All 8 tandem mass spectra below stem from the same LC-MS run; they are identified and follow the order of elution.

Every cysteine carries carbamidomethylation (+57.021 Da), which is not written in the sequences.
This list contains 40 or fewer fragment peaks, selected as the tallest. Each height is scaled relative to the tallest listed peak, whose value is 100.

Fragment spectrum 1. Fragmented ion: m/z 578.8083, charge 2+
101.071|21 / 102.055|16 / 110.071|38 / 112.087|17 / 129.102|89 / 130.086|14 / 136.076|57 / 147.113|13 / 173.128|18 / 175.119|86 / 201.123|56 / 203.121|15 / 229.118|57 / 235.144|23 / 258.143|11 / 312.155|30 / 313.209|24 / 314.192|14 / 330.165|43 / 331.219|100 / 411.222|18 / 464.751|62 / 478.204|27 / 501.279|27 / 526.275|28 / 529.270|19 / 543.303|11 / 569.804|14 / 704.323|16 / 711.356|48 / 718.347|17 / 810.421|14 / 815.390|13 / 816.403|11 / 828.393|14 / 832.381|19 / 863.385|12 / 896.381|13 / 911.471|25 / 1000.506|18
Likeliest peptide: VETVGQPDRR (prob. 99%)
Mass error: +2.1 ppm; Source protein: Cytokine receptor-like factor 3 (CRLF3, Q8IUI8); Location: 321-330; Species: Homo sapiens; Observed mass: 1155.602 Da
Interpreted peaks: 331.219 is y2; 175.119 is y1; 464.751 is y8++; 229.118 is b2; 201.123 is a2; 330.165 is b3; 312.155 is b3-H2O; 526.275 is y4-NH3; 911.471 is y8-NH3; 313.209 is y2-H2O; 101.071 is immonium Q; 529.270 is y9++; 411.222 is b4-H2O; 112.087 is immonium R-NH3; 102.055 is immonium E; 314.192 is y2-NH3; 810.421 is y7-NH3; 569.804 is p-H2O++; 543.303 is y4; 258.143 is int(TVG)

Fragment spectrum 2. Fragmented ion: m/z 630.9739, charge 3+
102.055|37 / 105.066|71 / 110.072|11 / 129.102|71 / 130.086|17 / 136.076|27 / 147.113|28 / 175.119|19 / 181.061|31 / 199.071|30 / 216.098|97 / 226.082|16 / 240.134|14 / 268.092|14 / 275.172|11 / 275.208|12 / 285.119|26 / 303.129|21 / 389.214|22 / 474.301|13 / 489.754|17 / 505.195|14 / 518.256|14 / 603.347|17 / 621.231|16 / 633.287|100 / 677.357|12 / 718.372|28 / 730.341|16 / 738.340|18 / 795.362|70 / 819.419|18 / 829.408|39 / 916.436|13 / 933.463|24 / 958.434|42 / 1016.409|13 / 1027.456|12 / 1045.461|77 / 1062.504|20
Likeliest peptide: KPDYEPVENTDEAQKK (prob. 99%)
Mass error: -0.4 ppm; Source protein: ADP-ribosylation factor GTPase-activating protein 3 (ARFGAP3, Q9NP61); Location: 405-420; Species: Homo sapiens; Observed mass: 1889.900 Da
Interpreted peaks: 633.287 is b5; 216.098 is int(NT); 105.066 is b2-NH3++; 129.102 is y1-H2O; 829.408 is b7; 102.055 is immonium E; 718.372 is y6; 147.113 is y1; 136.076 is immonium Y; 933.463 is y8; 1062.504 is y9; 819.419 is y7; 130.086 is y1-NH3; 603.347 is y5; 730.341 is b6; 505.195 is int(PDYE); 916.436 is y8-NH3; 474.301 is y4; 275.208 is y2

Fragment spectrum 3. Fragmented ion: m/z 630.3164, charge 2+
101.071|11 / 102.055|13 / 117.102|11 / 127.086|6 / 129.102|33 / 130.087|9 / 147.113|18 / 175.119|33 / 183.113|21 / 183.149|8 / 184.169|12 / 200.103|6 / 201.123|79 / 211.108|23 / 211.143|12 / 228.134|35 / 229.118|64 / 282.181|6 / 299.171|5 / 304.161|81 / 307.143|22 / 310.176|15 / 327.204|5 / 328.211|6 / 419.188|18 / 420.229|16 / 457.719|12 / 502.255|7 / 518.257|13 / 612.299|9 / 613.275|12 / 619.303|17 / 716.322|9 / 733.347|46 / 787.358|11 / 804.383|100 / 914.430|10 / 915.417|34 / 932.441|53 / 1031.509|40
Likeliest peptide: EVVQANTVDER (prob. 99%)
Mass error: +2.3 ppm; Source protein: Sestrin-3 (SESN3, P58005); Location: 48-58; Species: Homo sapiens; Observed mass: 1258.618 Da
Interpreted peaks: 804.383 is y7; 304.161 is y2; 201.123 is a2; 229.118 is b2; 932.441 is y8; 733.347 is y6; 1031.509 is y9; 228.134 is int(VQ); 915.417 is y8-NH3; 175.119 is y1; 211.108 is b2-H2O; 419.188 is y3; 619.303 is y5; 310.176 is b3-H2O; 102.055 is a1; 518.257 is y4; 457.719 is y8-H2O++; 101.071 is immonium Q; 787.358 is y7-NH3; 914.430 is y8-H2O; 716.322 is y6-NH3; 200.103 is int(QA); 299.171 is int(VQA); 327.204 is int(VVQ)

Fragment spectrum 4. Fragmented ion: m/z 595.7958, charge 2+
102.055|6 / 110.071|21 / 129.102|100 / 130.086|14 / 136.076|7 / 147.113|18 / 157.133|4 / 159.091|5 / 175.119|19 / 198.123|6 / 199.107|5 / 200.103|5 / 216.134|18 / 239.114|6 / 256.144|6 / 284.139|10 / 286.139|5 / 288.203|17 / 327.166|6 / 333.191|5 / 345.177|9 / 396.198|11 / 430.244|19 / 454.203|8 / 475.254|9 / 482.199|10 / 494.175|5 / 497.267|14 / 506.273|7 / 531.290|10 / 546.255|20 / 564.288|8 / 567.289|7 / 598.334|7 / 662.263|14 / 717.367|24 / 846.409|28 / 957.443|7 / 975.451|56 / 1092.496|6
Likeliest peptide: SKEEWNEIR (prob. 99%)
Mass error: +3.6 ppm; Source protein: Phosphatase and actin regulator 4 (PHACTR4, Q8IZ21); Location: 570-578; Species: Homo sapiens; Observed mass: 1189.577 Da
Interpreted peaks: 975.451 is y7; 846.409 is y6; 717.367 is y5; 175.119 is y1; 216.134 is b2; 288.203 is y2; 531.290 is y4; 345.177 is b3; 957.443 is y7-H2O; 327.166 is b3-H2O; 198.123 is b2-H2O; 102.055 is immonium E; 199.107 is b2-NH3; 159.091 is immonium W

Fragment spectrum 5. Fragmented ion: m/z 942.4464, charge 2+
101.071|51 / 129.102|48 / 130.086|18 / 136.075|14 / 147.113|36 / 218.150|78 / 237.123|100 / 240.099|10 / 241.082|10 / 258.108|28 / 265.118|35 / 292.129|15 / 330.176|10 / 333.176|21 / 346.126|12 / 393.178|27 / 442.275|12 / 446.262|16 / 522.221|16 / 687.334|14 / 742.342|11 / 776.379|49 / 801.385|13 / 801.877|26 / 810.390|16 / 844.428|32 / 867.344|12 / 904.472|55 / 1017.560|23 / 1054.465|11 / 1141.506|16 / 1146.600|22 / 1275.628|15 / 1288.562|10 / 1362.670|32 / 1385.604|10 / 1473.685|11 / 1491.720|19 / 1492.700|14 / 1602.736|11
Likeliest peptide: TYQESEEIKSNELDAK (prob. 99%)
Mass error: -0.7 ppm; Source protein: Coiled-coil domain-containing protein 186 (CCDC186, Q7Z3E2); Location: 440-455; Species: Homo sapiens; Observed mass: 1882.878 Da
Interpreted peaks: 237.123 is a2; 218.150 is y2; 904.472 is y8; 101.071 is immonium Q; 776.379 is y7; 129.102 is y1-H2O; 147.113 is y1; 265.118 is b2; 1362.670 is y12; 258.108 is int(QE); 393.178 is b3; 801.877 is y14-NH3++; 1017.560 is y9; 1146.600 is y10; 333.176 is y3; 1491.720 is y13; 130.086 is y1-NH3; 446.262 is y4; 522.221 is b4; 810.390 is y14++; 1275.628 is y11; 292.129 is int(YQ); 136.075 is immonium Y; 801.385 is y14-H2O++; 346.126 is int(ESE); 867.344 is b7; 1602.736 is y14-NH3; 1473.685 is y13-H2O; 240.099 is int(QE-H2O); 330.176 is int(KSN)

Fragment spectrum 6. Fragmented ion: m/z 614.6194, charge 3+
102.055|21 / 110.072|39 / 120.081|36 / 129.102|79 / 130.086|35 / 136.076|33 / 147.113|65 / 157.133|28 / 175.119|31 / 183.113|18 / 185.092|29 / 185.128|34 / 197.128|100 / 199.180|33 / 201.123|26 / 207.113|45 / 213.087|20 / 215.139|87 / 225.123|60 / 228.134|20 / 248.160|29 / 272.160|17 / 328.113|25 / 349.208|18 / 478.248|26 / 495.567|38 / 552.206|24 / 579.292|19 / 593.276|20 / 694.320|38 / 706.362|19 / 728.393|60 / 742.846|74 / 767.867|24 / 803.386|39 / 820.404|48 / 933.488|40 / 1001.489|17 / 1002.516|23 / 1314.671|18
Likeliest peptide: ELDPDDSHLNLDETTK (prob. 99%)
Mass error: +2.0 ppm; Source protein: Bromodomain-containing protein 9 (BRD9, Q9H8M2); Location: 514-529; Species: Homo sapiens; Observed mass: 1840.836 Da
Interpreted peaks: 215.139 is a2; 129.102 is y1-H2O; 742.846 is y13++; 147.113 is y1; 225.123 is b2-H2O; 820.404 is y7; 933.488 is y8; 110.072 is immonium H; 495.567 is y13+++; 694.320 is y12++; 130.086 is y1-NH3; 248.160 is y2; 185.092 is int(DP-CO); 478.248 is y4; 328.113 is int(DPD); 552.206 is int(PDDSH); 102.055 is a1; 593.276 is y5; 213.087 is int(DP); 228.134 is int(LN); 579.292 is y10++; 706.362 is y6; 349.208 is y3

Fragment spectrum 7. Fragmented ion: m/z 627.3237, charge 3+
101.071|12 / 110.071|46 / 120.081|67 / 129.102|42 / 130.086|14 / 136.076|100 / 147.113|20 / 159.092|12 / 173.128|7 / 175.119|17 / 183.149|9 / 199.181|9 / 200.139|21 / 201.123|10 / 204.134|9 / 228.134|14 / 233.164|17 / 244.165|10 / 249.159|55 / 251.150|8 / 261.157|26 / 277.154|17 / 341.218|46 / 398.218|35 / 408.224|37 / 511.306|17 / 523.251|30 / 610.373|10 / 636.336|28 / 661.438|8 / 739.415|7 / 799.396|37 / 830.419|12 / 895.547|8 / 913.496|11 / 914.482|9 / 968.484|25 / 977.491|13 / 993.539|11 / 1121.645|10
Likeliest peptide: IFHIVENDLYIDFGGK (prob. 99%)
Mass error: -1.2 ppm; Source protein: Small ribosomal subunit protein bS1m (MRPS28, Q9Y2Q9); Location: 104-119; Species: Homo sapiens; Observed mass: 1878.949 Da
Interpreted peaks: 136.076 is immonium Y; 120.081 is immonium F; 249.159 is int(LY-CO); 110.071 is immonium H; 129.102 is y1-H2O; 408.224 is y4; 799.396 is y7; 398.218 is b3; 523.251 is y5; 636.336 is y6; 261.157 is b2; 968.484 is b8; 147.113 is y1; 511.306 is b4; 277.154 is int(LY); 233.164 is a2; 130.086 is y1-NH3; 610.373 is b5; 204.134 is y2; 251.150 is int(HI); 739.415 is b6

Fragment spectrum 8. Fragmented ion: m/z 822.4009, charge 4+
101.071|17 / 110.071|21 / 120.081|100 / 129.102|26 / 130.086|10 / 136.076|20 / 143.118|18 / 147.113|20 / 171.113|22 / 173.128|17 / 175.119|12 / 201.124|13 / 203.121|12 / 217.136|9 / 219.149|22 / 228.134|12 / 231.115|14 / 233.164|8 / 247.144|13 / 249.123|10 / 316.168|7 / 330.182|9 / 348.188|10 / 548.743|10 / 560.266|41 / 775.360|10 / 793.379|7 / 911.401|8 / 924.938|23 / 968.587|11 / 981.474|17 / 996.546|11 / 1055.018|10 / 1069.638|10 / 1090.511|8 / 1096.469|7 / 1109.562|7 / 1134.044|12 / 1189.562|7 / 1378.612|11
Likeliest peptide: VATDASFTVQSAFLGNSVLGHLENMHPDNSK (prob. 90%)
Mass error: +0.6 ppm; Source protein: Ankyrin repeat and KH domain-containing protein 1 (ANKHD1, Q8IWZ3); Location: 2237-2267; Species: Homo sapiens; Observed mass: 3285.574 Da
Interpreted peaks: 120.081 is immonium F; 560.266 is y5; 129.102 is y1-H2O; 924.938 is y17++; 171.113 is b2; 110.071 is immonium H; 147.113 is y1; 143.118 is a2; 101.071 is immonium Q; 173.128 is int(TV-CO); 981.474 is y18++; 231.115 is int(FT-H2O); 201.124 is int(TV); 1134.044 is y21++; 228.134 is int(VQ); 1378.612 is y12; 1055.018 is y19++; 348.188 is y3; 249.123 is int(FT); 130.086 is y1-NH3; 775.360 is b8-H2O; 330.182 is y3-H2O; 1090.511 is y20++; 793.379 is b8; 1189.562 is y22-NH3++

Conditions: The specimen is from Homo sapiens. Recorded for this sample: strain: VCaP; material: prostate cancer cell line. The protease here was trypsin. Peptides were fragmented with HCD and the spectra were recorded on Q Exactive Plus.